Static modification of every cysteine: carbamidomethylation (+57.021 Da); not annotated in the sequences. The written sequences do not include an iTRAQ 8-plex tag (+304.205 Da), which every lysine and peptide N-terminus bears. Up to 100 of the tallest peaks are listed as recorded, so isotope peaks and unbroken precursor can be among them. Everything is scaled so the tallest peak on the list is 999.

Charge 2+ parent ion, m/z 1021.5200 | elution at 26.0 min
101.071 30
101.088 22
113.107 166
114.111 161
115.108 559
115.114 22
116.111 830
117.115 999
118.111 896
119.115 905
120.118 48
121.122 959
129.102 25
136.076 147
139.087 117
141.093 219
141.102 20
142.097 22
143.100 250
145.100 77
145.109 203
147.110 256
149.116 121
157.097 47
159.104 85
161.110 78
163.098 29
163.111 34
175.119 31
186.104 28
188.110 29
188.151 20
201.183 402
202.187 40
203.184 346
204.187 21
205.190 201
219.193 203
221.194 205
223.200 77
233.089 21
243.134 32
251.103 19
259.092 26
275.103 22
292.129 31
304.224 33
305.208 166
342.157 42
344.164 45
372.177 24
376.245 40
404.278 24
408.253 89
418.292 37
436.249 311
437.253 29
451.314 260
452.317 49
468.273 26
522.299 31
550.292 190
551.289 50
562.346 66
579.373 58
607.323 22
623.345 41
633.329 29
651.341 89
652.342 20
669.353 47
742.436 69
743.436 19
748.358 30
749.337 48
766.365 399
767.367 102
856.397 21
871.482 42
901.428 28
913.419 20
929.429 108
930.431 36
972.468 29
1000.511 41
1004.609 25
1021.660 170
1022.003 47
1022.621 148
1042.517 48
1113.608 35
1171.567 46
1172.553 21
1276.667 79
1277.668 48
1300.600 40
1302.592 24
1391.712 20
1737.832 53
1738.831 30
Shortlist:
- MNTN[Deamidated]YLEEYQK	firm, 99%
PTMs: deamidation on N4
Molecular formula: C76[13C]14H140N20[15N]2O29S
Mass error: -1.6 ppm
Backbone bonds with an ion: 10 of 10
Protein: Thylakoid-associated protein (MAE_21600, B0JFX7)
Protein's organism: Microcystis aeruginosa
Order not fixed by the main ion series: none
Explained peaks: 101.071 is imm. Q; 113.107 is reporter ion; 114.111 is reporter ion; 115.108 is reporter ion; 115.114 is reporter ion; 116.111 is reporter ion; 117.115 is reporter ion; 118.111 is reporter ion; 119.115 is reporter ion; 120.118 is reporter ion; 121.122 is reporter ion; 136.076 is imm. Y; 372.177 is internal LEE; 408.253 is a1; 436.249 is b1; 437.253 is b1 13C; 451.314 is y1; 452.317 is y1 13C; 522.299 is a2; 550.292 is b2; 562.346 is y2-NH3; 579.373 is y2; 623.345 is a3; 633.329 is b3-H2O; 651.341 is b3; 652.342 is b3 13C; 742.436 is y3; 743.436 is y3 13C; 748.358 is b4-H2O; 749.337 is b4-NH3; 766.365 is b4; 767.367 is b4 13C; 871.482 is y4; 929.429 is b5; 930.431 is b5 13C; 1000.511 is y5; 1042.517 is b6; 1113.608 is y6; 1171.567 is b7; 1276.667 is y7; 1277.668 is y7 13C; 1300.600 is b8; 1391.712 is y8

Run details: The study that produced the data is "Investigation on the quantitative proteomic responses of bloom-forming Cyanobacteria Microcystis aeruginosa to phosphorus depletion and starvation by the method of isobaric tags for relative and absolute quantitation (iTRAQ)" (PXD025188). Biological source: Microcystis aeruginosa. The sample: strain: FACHB-905; material: cells; medium: BG-11 with varied phosphorus; time: 7 days; mixed conditions: phosphorus 5.4 mg/L (2 replicates), 0.054 mg/L (3 replicates), 0 mg/L (3 replicates); fraction: SCX fraction 6. Peptides were produced with trypsin as the protease. The instrument was Q Exactive HF, and the fragmentation method was HCD.